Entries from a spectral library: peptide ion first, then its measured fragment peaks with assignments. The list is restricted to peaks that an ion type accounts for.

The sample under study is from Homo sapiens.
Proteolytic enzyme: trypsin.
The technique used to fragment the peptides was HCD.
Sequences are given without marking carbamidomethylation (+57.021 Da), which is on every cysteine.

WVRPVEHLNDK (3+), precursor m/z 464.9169
110.07 , 100 immonium H
129.10 , 48 y1-H2O
130.09 , 52 y1-NH3
147.11 , 42 y1
159.09 , 79 immonium W
251.15 , 16 int(HL)
258.16 , 11 a2
262.14 , 32 y2
313.67 , 27 y5 2+
376.18 , 47 y3
444.23 , 14 b7-NH3 2+
452.74 , 13 b7 2+
489.27 , 43 y4
603.83 , 13 y10 2+
623.82 , 11 b10 2+
626.32 , 12 y5
638.37 , 16 b5
750.39 , 29 b6-NH3
767.42 , 65 b6
How sure: very strong, 99%

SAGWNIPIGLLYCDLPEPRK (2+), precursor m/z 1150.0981
159.09 , 16 immonium W
358.15 , 7 int(GWN)
374.18 , 10 a4
400.27 , 12 y3
402.18 , 9 b4
499.20 , 8 b5-NH3
516.22 , 13 b5
601.31 , 7 a6
611.29 , 5 b6-H2O
612.28 , 7 b6-NH3
626.37 , 10 y5
629.30 , 15 b6
739.45 , 6 y6
1177.58 , 7 y9
1290.67 , 7 y10
1403.75 , 6 y11
1460.76 , 13 y12
1461.76 , 18 y12 isotope
1670.89 , 100 y14
How sure: very strong, 99%